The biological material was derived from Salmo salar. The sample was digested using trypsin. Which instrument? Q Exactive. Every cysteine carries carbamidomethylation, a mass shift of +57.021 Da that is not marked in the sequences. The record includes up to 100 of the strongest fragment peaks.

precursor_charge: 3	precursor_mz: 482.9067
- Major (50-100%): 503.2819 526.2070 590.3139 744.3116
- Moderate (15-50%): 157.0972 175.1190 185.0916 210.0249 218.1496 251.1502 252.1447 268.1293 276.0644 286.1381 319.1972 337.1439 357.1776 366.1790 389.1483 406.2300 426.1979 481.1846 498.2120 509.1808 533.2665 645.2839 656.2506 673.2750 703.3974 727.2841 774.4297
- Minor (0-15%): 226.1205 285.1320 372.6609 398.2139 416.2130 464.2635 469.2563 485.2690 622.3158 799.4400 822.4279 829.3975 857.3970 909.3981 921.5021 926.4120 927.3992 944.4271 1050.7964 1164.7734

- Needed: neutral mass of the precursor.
  The m/z less the proton mass (1.00728), all multiplied by 3, is 1445.698 Da.

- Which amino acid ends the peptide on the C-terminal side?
  K = lysine.

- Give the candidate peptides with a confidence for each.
  CDLHFAISPSTAK, confident

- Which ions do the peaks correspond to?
  157.0972 -> int(SP-28); 185.0916 -> int(SP); 218.1496 -> y2; 251.1502 -> int(LH); 252.1447 -> y5^2; 268.1293 -> int(PST-18); 276.0644 -> b2; 285.1320 -> int(HF); 286.1381 -> int(PST); 319.1972 -> y3; 337.1439 -> b5^2; 357.1776 -> int(PSTA); 366.1790 -> int(DLH); 372.6609 -> b6^2; 389.1483 -> b3; 406.2300 -> y4; 469.2563 -> int(LHFA); 485.2690 -> y5-18; 498.2120 -> a4; 503.2819 -> y5; 526.2070 -> b4; 590.3139 -> y6; 645.2839 -> a5; 673.2750 -> b5; 703.3974 -> y7; 744.3116 -> b6; 774.4297 -> y8; 829.3975 -> a7; 857.3970 -> b7; 921.5021 -> y9; 926.4120 -> b8-18; 944.4271 -> b8

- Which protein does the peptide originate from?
  Apolipoprotein B-100 (LOC123723740, A0A1S3M8S7), residues 2782 to 2794; number of other genes with the same peptide: 2.

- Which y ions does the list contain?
  y2, y3, y4, y5, y6, y7, y8 and y9.